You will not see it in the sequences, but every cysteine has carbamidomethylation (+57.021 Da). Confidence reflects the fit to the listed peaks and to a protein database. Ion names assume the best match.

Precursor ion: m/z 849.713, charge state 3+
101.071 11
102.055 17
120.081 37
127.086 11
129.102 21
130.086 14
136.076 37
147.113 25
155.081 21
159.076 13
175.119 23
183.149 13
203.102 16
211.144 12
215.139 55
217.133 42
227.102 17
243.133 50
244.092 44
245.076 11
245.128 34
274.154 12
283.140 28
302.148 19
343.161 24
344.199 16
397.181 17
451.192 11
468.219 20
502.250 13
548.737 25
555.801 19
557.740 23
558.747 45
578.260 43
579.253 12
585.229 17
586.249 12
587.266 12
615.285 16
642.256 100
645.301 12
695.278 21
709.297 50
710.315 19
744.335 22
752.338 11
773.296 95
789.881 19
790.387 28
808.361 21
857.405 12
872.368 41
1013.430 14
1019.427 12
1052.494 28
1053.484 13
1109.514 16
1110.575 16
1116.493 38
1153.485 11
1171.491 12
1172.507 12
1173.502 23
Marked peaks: 101.07 [imm. Q] | 102.06 [imm. E] | 120.08 [imm. F] | 127.09 [int. PG-CO] | 129.10 [y1-H2O+] | 130.09 [y1-NH3+] | 147.11 [y1+] | 155.08 [int. PG] | 159.08 [int. GT] | 203.10 [int. TT] | 215.14 [a2+] | 217.13 [int. PF-CO] | 227.10 [int. EP] | 243.13 [b2+] | 245.13 [int. PF] | 283.14 [int. PGQ] | 302.15 [int. GPF] | 397.18 [int. PGQN] | 468.22 [int. PGQNA] | 558.75 [y10++] | 578.26 [y11-H2O++] | 585.23 [y5+] | 587.27 [y11++] | 615.29 [int. PGQNAF] | 642.26 [y6+] | 709.30 [y7-CH4SO+] | 773.30 [y7+] | 808.36 [y8-CH4SO+] | 857.41 [b8+] | 872.37 [y8+] | 1019.43 [y9+] | 1109.51 [y11-CH4SO+] | 1116.49 [y10+] | 1172.51 [b11+] | 1173.50 [y11+]
Suggested sequence: LEPGQNAFEEGTTGPFVMGGM[+15.9949]SM[+15.9949]K
How sure: probable
Other possibilities: n/a
Modifications: oxidation on M21 and oxidation on M23; Elemental formula: C108H167N27O38S3; Calculated monoisotopic mass: 2546.1127 Da; Share of listed intensity explained: 66%; Precursor neutral mass: 2546.117 Da

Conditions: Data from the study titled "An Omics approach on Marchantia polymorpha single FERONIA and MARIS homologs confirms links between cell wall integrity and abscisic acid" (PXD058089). The origin of the sample is Marchantia polymorpha. For digestion, trypsin was used. Acquisition details: instrument Q Exactive Plus, fragmentation HCD.